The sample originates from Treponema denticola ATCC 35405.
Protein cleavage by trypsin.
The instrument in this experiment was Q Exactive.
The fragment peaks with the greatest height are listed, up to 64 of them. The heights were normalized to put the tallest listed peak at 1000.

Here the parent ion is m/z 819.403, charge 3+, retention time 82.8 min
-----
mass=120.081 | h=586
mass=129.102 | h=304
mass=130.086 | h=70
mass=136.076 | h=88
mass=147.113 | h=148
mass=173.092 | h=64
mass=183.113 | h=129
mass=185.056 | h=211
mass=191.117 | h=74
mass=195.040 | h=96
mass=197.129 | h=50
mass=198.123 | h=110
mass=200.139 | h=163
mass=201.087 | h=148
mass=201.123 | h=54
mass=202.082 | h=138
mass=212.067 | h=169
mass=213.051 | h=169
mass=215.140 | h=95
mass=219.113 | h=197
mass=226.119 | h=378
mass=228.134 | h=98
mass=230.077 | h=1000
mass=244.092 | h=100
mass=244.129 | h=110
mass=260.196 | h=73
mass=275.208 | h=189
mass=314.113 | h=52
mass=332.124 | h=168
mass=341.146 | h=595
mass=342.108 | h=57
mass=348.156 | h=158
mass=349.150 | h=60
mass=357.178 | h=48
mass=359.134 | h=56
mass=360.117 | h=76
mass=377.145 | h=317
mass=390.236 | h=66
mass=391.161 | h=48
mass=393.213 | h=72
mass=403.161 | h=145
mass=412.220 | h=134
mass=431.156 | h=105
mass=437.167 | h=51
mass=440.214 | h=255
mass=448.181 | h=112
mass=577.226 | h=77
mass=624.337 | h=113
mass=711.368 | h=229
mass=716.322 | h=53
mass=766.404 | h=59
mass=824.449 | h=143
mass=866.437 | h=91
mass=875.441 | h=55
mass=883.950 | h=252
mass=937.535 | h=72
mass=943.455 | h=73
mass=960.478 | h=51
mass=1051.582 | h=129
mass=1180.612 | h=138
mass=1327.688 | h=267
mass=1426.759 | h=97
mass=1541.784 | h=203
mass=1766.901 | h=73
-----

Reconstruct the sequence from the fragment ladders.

With a charge of 3+, the precursor at m/z 819.403 amounts to 2455.187 Da as a neutral molecule.

y series read C-terminus first; origin at water plus a proton (19.018):
y1 147.113: +128.095 = K
y2 275.208: +128.095 = K
y3 390.236: +115.028 = D
y5 624.337: +234.101 = a gap that fits A + Y, or F + S, or H + P (order open)
y6 711.368: +87.031 = S
y7 824.449: +113.081 = L/I
y8 937.535: +113.086 = L/I
y9 1051.582: +114.047 = N
y10 1180.612: +129.030 = E
y11 1327.688: +147.076 = F
y12 1426.759: +99.071 = V
y13 1541.784: +115.025 = D
y15 1766.901: +225.117 = a gap that fits P + Q (order open)
Step from the final y ion to the whole peptide (MH+): 689.29 = a stretch of undetermined residues

b ladder from the N-terminus, baseline proton = 1.007:
b2 230.077: +229.070 = a gap that fits D + N (order open)
b3 377.145: +147.068 = F
b4 448.181: +71.036 = A
b5 577.226: +129.045 = E

Between the cleavages of b 577.226 and y 1766.901, by the precursor mass: 113.07 = L/I

That gives [229.070 Da]FAEL[225.117 Da]DVFENLLS[234.101 Da]DKK; these steps do not settle the rest. L stands for leucine or isoleucine, which have the same mass.

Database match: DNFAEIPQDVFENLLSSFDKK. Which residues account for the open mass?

DN weighs 229.070, for the gap of 229.070.
PQ weighs 225.111, for the gap of 225.117.
SF weighs 234.100, for the gap of 234.101.
Total: 2455.191 Da calculated, 2455.187 Da from the precursor.

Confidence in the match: confident
Peak labels: 120.081 immonium F, 129.102 y1-H2O, 130.086 y1-NH3, 147.113 y1, 173.092 internal-AE-CO, 183.113 internal-LS-H2O, 191.117 internal-FA-CO, 198.123 internal-PQ-CO, 200.139 internal-NL-CO, 201.087 internal-AE, 201.123 internal-LS, 202.082 a2, 212.067 b2-H2O, 213.051 b2-NH3, 219.113 internal-FA, 226.119 internal-PQ, 228.134 internal-NL, 230.077 b2, 244.092 internal-QD, 244.129 internal-DK, 275.208 y2, 341.146 internal-PQD, 348.156 internal-FAE, 349.150 a3, 357.178 internal-ENL, 359.134 b3-H2O, 360.117 b3-NH3, 377.145 b3, 390.236 y3, 391.161 internal-FEN, 431.156 b4-NH3, 437.167 internal-SSFD, 440.214 internal-PQDV, 448.181 b4, 577.226 b5, 624.337 y5, 711.368 y6, 716.322 internal-PQDVFE, 824.449 y7, 875.441 y15-NH3^2, 883.950 y15^2, 937.535 y8, 1051.582 y9, 1180.612 y10, 1327.688 y11, 1426.759 y12, 1541.784 y13, 1766.901 y15